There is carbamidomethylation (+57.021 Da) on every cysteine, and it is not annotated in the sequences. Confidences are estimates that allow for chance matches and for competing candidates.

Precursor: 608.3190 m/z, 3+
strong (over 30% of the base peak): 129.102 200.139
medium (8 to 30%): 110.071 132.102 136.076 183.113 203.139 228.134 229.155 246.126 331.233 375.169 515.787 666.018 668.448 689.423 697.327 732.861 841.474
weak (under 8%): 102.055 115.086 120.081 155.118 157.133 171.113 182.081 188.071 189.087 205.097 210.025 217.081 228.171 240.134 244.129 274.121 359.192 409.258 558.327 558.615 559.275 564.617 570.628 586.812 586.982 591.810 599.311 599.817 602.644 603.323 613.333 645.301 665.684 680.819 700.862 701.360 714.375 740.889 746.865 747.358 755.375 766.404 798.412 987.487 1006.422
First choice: NLDKM[Oxidation]MEQKSTAVKAL - 55%; NLDKMM[Oxidation]EQKSTAVKAL - 40%
Taxon: Homo sapiens
Annotated peaks, taking the likeliest candidate: y1 132.102, y2 203.139, y3 331.233, y7 689.423, y8²⁺ 409.258, y11²⁺ 603.323, y13²⁺ 740.889, y14²⁺ 798.412, b2 228.134, b6²⁺ 375.169, b8 1006.422, b12²⁺ 697.327, b13²⁺ 746.865, a2 200.139, precursor-CH4SO³⁺ 586.982, precursor-NH3³⁺ 602.644, int(STAV) 359.192, imm. E 102.055

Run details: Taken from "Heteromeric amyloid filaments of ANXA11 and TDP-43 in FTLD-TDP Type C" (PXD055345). Taxonomy: Homo sapiens. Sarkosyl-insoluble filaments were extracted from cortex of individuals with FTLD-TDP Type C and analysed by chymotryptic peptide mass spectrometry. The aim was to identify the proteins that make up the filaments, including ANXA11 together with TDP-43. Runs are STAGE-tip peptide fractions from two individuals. Sample details: material: prefrontal cortex, sarkosyl-insoluble filament extract; clinical group: FTLD-TDP type C; extract: sarkosyl-insoluble, chymotrypsin digest; fraction: 3. The protease used was chymotrypsin. Acquired on Q Exactive Plus with HCD.